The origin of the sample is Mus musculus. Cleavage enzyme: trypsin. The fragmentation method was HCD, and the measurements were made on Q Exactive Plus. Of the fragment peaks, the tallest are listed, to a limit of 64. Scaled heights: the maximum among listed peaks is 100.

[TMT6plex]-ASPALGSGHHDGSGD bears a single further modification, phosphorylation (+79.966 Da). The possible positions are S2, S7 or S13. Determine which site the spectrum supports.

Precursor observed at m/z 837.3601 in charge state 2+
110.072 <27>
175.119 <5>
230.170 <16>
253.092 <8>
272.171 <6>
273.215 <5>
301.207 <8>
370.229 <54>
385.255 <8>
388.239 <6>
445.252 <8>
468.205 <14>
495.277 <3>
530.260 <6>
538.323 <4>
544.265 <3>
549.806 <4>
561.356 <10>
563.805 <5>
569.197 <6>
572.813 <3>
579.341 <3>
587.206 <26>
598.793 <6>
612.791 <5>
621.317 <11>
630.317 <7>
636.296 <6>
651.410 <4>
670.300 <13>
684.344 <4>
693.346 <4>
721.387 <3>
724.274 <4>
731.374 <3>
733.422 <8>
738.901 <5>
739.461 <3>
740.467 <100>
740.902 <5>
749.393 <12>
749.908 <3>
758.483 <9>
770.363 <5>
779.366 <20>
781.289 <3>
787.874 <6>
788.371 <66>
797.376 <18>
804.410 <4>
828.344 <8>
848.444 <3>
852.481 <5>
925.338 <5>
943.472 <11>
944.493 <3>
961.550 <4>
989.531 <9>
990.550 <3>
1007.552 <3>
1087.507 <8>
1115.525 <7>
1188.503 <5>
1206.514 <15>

The peptide is [TMT6plex]-AS[Phospho]PALGSGHHDGSGD, with the modification on S2. What is seen for b2 at 468.205, b4 at 636.296 and y13 at 1206.514 fits S2 and does not fit S7. Judged by b2 at 468.205, y6 at 587.206 and y13 at 1206.514, the fit is to S2 and not to S13.

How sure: confident, 99%
Peak assignments: imm H = 110.072, whole tag = 230.170, internal HD = 253.092, a1 = 273.215, b1 = 301.207, b2-H3PO4 = 370.229, b2 = 468.205, b9-H3PO4²⁺ = 495.277, b4-H3PO4 = 538.323, b9²⁺ = 544.265, b10-H3PO4²⁺ = 563.805, y6-H2O = 569.197, y6 = 587.206, b10²⁺ = 612.791, b11-H3PO4²⁺ = 621.317, b4 = 636.296, b5-H3PO4 = 651.410, b11²⁺ = 670.300, b13-H3PO4²⁺ = 693.346, y7 = 724.274, b5-H2O = 731.374, y8 = 781.289, precursor-H3PO4²⁺ = 788.371, precursor-H2O²⁺ = 828.344, b8-H3PO4 = 852.481, y10 = 925.338, b9-H3PO4 = 989.531, b9 = 1087.507, y13-H2O = 1188.503, y13 = 1206.514